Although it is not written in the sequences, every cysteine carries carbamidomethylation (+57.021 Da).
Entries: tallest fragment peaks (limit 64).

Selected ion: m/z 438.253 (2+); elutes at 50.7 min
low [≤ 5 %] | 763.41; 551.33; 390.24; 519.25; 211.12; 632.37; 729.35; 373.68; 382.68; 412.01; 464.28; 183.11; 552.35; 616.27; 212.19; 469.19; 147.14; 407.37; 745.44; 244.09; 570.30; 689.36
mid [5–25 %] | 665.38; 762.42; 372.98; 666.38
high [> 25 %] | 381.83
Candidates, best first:
1. LPNSGFIK (0.99)
Share of listed intensity explained: 86%
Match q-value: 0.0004
Protein's organism: Mesomycoplasma hyopneumoniae
Precursor neutral mass: 874.491 Da
Order not shown by the fragments: S4-G5
Marked peaks: 147.14 y1, 211.12 b2, 381.83 y7^2, 390.24 y3-NH3, 469.19 b5, 551.33 y5, 552.35 y5+i, 616.27 b6, 665.38 y6, 666.38 y6+i, 729.35 b7, 762.42 y7, 763.41 y7+i

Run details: Organisms in this study: Mesomycoplasma hyopneumoniae 232 and Mycoplasma feriruminatoris. Proteolytic enzyme: trypsin. Acquisition: CID on LTQ Orbitrap Velos. Fragment masses are of low resolution, good to about 0.5 m/z.